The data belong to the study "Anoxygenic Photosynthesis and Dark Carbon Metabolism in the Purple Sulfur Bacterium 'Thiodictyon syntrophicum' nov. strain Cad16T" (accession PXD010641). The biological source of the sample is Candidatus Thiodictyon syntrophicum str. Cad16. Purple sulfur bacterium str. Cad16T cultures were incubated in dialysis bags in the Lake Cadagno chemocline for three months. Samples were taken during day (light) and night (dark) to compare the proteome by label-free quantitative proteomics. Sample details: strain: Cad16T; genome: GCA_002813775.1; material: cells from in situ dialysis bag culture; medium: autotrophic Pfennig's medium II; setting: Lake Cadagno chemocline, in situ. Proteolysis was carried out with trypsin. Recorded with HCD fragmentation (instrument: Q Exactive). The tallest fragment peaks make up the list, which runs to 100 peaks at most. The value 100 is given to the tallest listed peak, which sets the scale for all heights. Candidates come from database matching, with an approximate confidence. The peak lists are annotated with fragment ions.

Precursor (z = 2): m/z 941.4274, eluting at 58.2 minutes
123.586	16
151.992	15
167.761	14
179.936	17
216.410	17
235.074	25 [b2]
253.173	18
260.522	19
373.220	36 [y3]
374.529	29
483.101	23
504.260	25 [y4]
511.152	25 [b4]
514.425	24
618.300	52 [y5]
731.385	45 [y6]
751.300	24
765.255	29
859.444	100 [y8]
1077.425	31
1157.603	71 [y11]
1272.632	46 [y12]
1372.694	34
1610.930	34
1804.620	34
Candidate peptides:
  M(+15.99)SEM(+15.99)VDGQLGALNMPTR, 99%
PTMs: oxidation on M1 and oxidation on M4 | Precursor mass error: -1.5 ppm | Share of listed intensity explained: 53% | Cleavages seen: 9 of 16 | Taxon: Candidatus Thiodictyon | Measured neutral mass: 1880.840 Da | Stretches of unproven order: M1-S2, E3-M4, G7-L9, G10-A11, P15-R17